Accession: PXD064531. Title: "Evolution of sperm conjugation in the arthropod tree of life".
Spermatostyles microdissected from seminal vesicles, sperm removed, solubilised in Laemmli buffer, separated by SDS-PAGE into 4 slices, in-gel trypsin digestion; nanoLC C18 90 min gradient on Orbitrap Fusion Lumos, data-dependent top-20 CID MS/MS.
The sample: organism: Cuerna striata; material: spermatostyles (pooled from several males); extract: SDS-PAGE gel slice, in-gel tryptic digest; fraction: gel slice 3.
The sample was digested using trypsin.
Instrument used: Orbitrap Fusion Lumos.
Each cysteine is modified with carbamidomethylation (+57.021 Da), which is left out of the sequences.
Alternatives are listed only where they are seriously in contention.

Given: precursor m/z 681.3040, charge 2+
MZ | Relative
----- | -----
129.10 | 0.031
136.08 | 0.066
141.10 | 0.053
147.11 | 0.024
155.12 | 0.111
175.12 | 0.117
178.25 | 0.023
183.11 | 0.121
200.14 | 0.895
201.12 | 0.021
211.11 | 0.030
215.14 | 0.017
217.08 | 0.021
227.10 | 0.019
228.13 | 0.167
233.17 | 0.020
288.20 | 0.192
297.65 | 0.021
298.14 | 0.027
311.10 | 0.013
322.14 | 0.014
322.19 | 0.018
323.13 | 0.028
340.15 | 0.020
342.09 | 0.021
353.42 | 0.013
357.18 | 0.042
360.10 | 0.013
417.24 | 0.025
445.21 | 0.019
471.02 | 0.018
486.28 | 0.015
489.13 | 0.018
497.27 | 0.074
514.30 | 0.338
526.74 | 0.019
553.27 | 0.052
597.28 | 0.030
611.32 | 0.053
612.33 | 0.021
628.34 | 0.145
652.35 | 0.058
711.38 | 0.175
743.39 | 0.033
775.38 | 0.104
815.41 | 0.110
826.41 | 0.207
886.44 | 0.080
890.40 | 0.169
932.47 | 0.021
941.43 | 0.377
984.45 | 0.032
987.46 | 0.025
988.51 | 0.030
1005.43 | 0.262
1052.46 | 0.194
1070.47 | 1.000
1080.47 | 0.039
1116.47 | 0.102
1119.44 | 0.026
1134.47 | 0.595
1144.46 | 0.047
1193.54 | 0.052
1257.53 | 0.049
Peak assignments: y1 +R 175.12, y2 +L 288.20, y3 +E 417.24, y4 +P 514.30, y5 +N 628.34, y6 +M[Oxidation] 775.38, y7 +D 890.40, y8 +D 1005.43, y9 +E 1134.47, b2 +NI 228.13, b3 +E 357.18, y4-NH3 497.27, y5-NH3 611.32, y6-CH4SO 711.38, y7-CH4SO 826.41, y8-CH4SO 941.43, y9-CH4SO 1070.47, y9-H2O 1116.47, b2-NH3 211.11, b3-NH3 340.15, a2 200.14, int PE 227.10
Best hit: NIEDDM[Oxidation]NPELR
Confidence: 99%
Matched intensity: 75%
Backbone bonds with an ion: 9 of 10
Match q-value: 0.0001
Order not shown by the fragments: N1-I2